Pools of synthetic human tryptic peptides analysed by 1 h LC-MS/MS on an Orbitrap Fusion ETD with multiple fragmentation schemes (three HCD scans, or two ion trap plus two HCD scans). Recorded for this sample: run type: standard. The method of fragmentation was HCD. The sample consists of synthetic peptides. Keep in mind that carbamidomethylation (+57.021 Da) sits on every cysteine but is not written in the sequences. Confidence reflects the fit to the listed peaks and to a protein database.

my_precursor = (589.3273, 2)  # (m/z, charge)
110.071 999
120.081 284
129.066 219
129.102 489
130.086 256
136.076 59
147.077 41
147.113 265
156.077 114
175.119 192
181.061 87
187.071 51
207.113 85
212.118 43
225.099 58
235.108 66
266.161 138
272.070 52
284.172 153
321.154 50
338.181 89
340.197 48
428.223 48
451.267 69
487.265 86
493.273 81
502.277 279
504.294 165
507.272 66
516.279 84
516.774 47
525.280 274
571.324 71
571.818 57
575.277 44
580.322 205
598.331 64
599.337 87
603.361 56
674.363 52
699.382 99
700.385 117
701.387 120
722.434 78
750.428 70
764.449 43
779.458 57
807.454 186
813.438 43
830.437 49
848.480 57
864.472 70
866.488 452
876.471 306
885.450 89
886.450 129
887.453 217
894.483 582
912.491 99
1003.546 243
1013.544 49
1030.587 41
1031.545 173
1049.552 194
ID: FSLRVFGSHK (99%)
Mods: none | Calculated monoisotopic mass: 1176.6404 Da | Precursor mass error: -0.3 ppm | Residues whose order the peaks leave open: L3-R4
Fragment ions:
immonium H	110.071
immonium F	120.081
y1-H2O	129.102
y1-NH3	130.086
y1	147.113
a2	207.113
int(SH)	225.099
b2	235.108
y2-H2O	266.161
y2	284.172
y4	428.223
b4-NH3	487.265
b4	504.294
b9-H2O++	507.272
b9++	516.279
p-H2O++	580.322
b5	603.361
y6	674.363
a6	722.434
b6	750.428
a7	779.458
b7	807.454
y7-NH3	813.438
a8	866.488
b8-H2O	876.471
b8	894.483
a9	1003.546
y9	1030.587
b9	1031.545